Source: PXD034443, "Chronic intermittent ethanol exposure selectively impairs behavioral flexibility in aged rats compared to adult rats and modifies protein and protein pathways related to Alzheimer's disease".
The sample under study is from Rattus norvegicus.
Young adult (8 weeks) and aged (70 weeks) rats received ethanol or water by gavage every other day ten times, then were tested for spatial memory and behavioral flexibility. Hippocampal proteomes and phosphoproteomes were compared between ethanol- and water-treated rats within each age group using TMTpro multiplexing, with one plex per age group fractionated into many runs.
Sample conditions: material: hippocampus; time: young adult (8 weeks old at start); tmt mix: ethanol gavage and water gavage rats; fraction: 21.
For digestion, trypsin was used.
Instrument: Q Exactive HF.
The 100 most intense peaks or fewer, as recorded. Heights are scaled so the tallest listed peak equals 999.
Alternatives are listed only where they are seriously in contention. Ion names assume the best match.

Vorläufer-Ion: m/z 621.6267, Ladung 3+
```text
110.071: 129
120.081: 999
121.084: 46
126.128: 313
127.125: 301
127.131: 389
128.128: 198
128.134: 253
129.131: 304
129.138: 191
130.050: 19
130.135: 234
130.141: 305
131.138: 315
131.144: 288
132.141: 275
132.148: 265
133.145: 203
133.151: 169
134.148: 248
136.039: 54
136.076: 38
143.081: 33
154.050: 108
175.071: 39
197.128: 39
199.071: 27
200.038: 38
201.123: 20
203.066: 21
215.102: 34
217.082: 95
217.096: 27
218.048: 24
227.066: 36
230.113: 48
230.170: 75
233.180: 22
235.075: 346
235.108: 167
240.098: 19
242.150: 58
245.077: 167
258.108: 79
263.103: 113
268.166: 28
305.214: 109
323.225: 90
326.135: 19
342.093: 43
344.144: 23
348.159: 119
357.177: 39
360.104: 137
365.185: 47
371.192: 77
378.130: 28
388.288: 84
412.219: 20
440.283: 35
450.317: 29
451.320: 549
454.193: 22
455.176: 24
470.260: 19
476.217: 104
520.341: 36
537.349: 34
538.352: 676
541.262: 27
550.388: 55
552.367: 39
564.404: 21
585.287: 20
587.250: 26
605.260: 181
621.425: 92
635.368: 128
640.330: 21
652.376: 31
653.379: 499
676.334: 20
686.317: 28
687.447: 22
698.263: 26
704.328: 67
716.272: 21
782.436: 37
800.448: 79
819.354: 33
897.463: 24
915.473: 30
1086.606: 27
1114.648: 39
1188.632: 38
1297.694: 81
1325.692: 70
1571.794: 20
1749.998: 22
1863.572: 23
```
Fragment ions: 451.320 (y1), 538.352 (y2), 653.379 (y3), 800.448 (y4), 915.473 (y5), 235.075 (b2), 348.159 (b3), 476.217 (b4), 605.260 (b5), 704.328 (b6), 819.354 (b7), 520.341 (y2-H2O), 635.368 (y3-H2O), 782.436 (y4-H2O), 897.463 (y5-H2O), 412.219 (b4-CH4SO), 541.262 (b5-CH4SO), 587.250 (b5-H2O), 640.330 (b6-CH4SO), 686.317 (b6-H2O), 676.334 (a6), 175.071 (int(DS-CO)), 203.066 (int(DS)), 215.102 (int(VD)), 217.082 (int(DE-CO)), 227.066 (int(DE-H2O)), 230.113 (int(QE-CO)), 235.108 (int(DF-CO)), 240.098 (int(QE-H2O)), 242.150 (int(IQ)), 245.077 (int(DE)), 258.108 (int(QE)), 263.103 (int(DF)), 326.135 (int(EVD-H2O)), 342.093 (int(DED-H2O)), 344.144 (int(EVD)), 357.177 (int(QEV)), 360.104 (int(DED)), 371.192 (int(IQE)), 378.130 (int(DFD)), 470.260 (int(IQEV)), 120.081 (immonium F), 305.214 (tag ion), 126.128 (reporter ion), 127.125 (reporter ion), 127.131 (reporter ion), 128.128 (reporter ion), 128.134 (reporter ion), 129.131 (reporter ion), 129.138 (reporter ion), 130.135 (reporter ion), 130.141 (reporter ion), 131.138 (reporter ion), 131.144 (reporter ion), 132.141 (reporter ion), 132.148 (reporter ion), 133.145 (reporter ion), 133.151 (reporter ion), 134.148 (reporter ion), 121.084 (immonium F isotope)
First choice: SM(+15.99)IQEVDEDFDSK(+304.21)
Assignment confidence: 0.99
Close rivals: n/a
Calculated mass: 1861.8576 Da
Share of listed intensity explained: 85%
From protein: EF-hand domain-containing protein D2 (Efhd2, Q4FZY0)
Location: 134-146
Taxon: Rattus norvegicus
Precursor neutral mass: 1861.858 Da